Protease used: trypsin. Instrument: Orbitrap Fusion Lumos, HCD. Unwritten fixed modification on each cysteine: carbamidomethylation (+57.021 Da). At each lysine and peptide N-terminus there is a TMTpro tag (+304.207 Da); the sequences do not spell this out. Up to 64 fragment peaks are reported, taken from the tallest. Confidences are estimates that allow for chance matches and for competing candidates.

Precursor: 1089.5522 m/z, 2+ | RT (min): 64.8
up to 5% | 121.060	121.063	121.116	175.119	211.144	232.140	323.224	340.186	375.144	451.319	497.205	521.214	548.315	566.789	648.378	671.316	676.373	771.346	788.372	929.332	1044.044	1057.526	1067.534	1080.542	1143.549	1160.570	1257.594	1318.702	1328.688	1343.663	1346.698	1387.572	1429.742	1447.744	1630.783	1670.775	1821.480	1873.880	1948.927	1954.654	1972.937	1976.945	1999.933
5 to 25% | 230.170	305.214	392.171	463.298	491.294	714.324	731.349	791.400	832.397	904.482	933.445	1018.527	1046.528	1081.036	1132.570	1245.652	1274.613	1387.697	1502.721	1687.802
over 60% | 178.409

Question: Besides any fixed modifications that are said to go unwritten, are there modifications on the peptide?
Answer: No, nothing to report.

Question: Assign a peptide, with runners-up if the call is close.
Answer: WGQDINNLTTPLECGR, probability 0.99

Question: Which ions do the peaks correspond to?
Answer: 175.12: y1, 211.14: PL internal, 232.14: y2, 305.21: whole tag, 340.19: PLE internal, 375.14: y3-NH3, 392.17: y3, 463.30: a1, 491.29: b1, 521.21: y4, 548.32: b2, 648.38: a3, 676.37: b3, 714.32: y6-NH3, 731.35: y6, 791.40: b4, 832.40: y7, 904.48: b5, 933.45: y8, 1018.53: b6, 1046.53: y9, 1080.54: prec-H2O++, 1081.04: prec-NH3++, 1132.57: b7, 1143.55: y10-NH3, 1160.57: y10, 1245.65: b8, 1257.59: y11-NH3, 1274.61: y11, 1318.70: a9, 1328.69: b9-H2O, 1346.70: b9, 1387.70: y12, 1429.74: b10-H2O, 1447.74: b10, 1502.72: y13, 1630.78: y14, 1670.78: y15-NH3, 1687.80: y15

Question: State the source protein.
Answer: Pyruvate dehydrogenase phosphatase regulatory subunit, mitochondrial (PDPR, Q8NCN5), residues 722 to 737.